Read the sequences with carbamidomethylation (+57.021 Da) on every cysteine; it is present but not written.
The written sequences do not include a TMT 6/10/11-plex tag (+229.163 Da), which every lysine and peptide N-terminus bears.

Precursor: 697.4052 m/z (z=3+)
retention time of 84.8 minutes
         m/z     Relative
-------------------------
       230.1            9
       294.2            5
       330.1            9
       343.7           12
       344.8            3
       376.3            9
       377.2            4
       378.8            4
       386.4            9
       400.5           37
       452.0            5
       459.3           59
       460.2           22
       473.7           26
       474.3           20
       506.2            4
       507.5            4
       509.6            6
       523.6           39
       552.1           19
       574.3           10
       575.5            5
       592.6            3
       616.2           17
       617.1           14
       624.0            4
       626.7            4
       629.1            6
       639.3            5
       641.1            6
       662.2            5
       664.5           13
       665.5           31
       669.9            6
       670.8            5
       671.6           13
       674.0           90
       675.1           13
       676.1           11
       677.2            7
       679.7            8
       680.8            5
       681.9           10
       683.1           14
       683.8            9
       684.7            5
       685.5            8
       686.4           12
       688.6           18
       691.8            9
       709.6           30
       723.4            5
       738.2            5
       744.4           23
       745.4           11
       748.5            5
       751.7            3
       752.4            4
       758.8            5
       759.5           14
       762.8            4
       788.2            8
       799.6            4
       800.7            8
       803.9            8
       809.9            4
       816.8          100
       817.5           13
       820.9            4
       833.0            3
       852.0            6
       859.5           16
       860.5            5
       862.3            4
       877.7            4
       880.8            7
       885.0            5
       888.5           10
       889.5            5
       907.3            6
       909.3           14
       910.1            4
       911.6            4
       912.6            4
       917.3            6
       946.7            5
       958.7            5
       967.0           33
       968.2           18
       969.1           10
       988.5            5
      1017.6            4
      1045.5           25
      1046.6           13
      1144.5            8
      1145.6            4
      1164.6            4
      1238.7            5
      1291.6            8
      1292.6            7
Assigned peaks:
- 294.2: b1++
- 343.7: b2++
- 400.5: b3++
- 459.3: y5
- 460.2: y5 isotope
- 523.6: y11++ or b5++
- 552.1: b6++
- 574.3: y6
- 674.0: b8++
- 686.4: b2
- 709.6: b9++
- 744.4: y8
- 745.4: y8 isotope
- 752.4: y15++
- 799.6: b3
- 816.8: b11++
- 852.0: b12++
- 859.5: y9
- 860.5: y9 isotope
- 909.3: b14++
- 946.7: b4
- 958.7: b15++
- 988.5: y10
- 1045.5: y11
- 1046.6: y11 isotope
- 1144.5: y12
- 1145.6: y12 isotope
- 1291.6: y13
- 1292.6: y13 isotope
Best match: KVIFVGEDAVDAGGVR
Confidence: near certain
Modified residues: only the fixed ones | Monoisotopic mass: 2089.1937 Da | Precursor mass error: +0.0 ppm | Intensity explained: 51% | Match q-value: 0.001 | Protein's organism: Homo sapiens | Measured neutral mass: 2089.194 Da

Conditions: Material from Homo sapiens was analysed. Conditions of this sample: fraction: 18. The protease used was trypsin. Fragmentation: CID; instrument: Orbitrap Fusion Lumos. MS2 resolution: low (0.5 m/z tolerance).